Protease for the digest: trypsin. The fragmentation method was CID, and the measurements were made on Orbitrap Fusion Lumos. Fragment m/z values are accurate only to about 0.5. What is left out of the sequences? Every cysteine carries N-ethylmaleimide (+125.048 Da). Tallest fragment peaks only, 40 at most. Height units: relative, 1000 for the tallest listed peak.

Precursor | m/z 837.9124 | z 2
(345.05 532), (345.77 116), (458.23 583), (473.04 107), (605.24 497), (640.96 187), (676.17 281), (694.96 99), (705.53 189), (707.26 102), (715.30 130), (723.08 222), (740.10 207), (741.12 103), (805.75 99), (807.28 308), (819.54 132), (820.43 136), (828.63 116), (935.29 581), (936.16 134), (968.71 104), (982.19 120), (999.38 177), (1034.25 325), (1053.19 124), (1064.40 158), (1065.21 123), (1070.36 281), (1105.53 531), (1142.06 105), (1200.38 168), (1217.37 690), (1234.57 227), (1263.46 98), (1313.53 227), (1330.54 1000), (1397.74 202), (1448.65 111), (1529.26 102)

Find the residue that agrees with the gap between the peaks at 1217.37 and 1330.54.
Spacing 113.17 -> leucine or isoleucine (L/I), residue mass 113.08.

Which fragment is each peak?
345.05: y3 +PTK | 458.23: y4 +L | 605.24: y5 +F | 676.17: y6 +A | 807.28: y7 +M | 935.29: y8 +Q | 1034.25: y9 +V | 1105.53: y10 +A | 1234.57: y11 +E | 1397.74: y12 +Y | 640.96: b5 | 740.10: b6 +V | 999.38: b8 +QM | 1070.36: b9 +A | 1217.37: b10 +F | 1330.54: b11 +L | 723.08: b6-NH3 | 982.19: b8-NH3 | 1053.19: b9-NH3 | 1200.38: b10-NH3 | 1313.53: b11-NH3 | 828.63: precursor-H2O^2 | 741.12: b6 13C | 936.16: y8 13C

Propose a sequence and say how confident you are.
* YNYEAVQMAFLPTK (prob. 99%)

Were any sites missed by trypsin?
Zero missed sites.

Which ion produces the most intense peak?
m/z: 1330.54 | Ion: b11 | Description: the first 11 residues (YNYEAVQMAFL), charge 1+

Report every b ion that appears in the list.
b5, b6, b8, b9, b10 and b11.

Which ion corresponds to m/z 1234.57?
m/z 1234.57 represents y11, namely the last 11 residues (EAVQMAFLPTK), charge 1+.